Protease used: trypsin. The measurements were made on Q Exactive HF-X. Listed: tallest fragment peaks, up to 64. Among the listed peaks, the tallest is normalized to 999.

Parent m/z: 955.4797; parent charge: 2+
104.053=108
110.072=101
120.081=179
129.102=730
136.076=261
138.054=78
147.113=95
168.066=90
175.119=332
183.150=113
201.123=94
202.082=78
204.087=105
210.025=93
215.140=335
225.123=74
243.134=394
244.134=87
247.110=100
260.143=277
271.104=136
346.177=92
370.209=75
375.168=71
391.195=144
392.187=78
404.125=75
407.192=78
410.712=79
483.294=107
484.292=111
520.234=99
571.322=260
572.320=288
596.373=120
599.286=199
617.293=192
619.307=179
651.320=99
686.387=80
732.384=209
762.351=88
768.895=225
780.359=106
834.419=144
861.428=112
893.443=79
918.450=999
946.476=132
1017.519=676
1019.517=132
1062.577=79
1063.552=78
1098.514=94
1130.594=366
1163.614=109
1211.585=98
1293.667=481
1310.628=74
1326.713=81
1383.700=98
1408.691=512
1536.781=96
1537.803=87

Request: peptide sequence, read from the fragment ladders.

Since the precursor at m/z 955.4797 has charge 2+, its neutral mass is 1908.945 Da.

y series, C-terminal end first, starting from the mass of water plus a proton (19.018):
y1 175.119: +156.101 = R
y3 391.195: +216.076 = maybe D + T, or E + S; order not shown
y4 520.234: +129.039 = E
y5 619.307: +99.073 = V
y6 732.384: +113.077 = L/I
y7 861.428: +129.044 = E
y8 918.450: +57.022 = G
y9 1017.519: +99.069 = V
y10 1130.594: +113.075 = L/I
y11 1293.667: +163.073 = Y
y12 1408.691: +115.024 = D
y13 1536.781: +128.090 = K
From the end of the y ladder to the whole peptide (MH+): 373.17 = a gap (residues unknown)

b series from the N-terminal end, starting value H+ (1.007):
b2 243.134: +242.127 = maybe E + L/I, or K + N; order not shown
b? 617.293: +374.159 = a gap (residues unknown)
b? 780.359: +163.066 = Y
b? 893.443: +113.084 = L/I

b 243.134 plus y 1536.781 differs from the neutral mass plus two protons by 131.04 = M

Partial sequence: {242.127}MKDYLVGELVE{216.076}R. I and L are not distinguished.

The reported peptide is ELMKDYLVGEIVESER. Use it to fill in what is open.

- EL: calculated 242.127, observed 242.127
- SE: calculated 216.075, observed 216.076
Total: 1908.950 Da calculated, 1908.945 Da from the precursor.

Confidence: 99%
Fragment assignments: imm. M (104.053); imm. Y (136.076); y1 (175.119); a2 (215.140); b2-H2O (225.123); b2 (243.134); int. MK (260.143); a3 (346.177); int. MKD (375.168); y3 (391.195); int. KDY (407.192); y4 (520.234); b5-H2O (599.286); b5 (617.293); y5 (619.307); y6 (732.384); b6-H2O (762.351); y13²⁺ (768.895); b6 (780.359); y14²⁺ (834.419); y7 (861.428); b7 (893.443); y8 (918.450); precursor-H2O²⁺ (946.476); y9 (1017.519); y10 (1130.594); y11 (1293.667); y12 (1408.691); y13 (1536.781)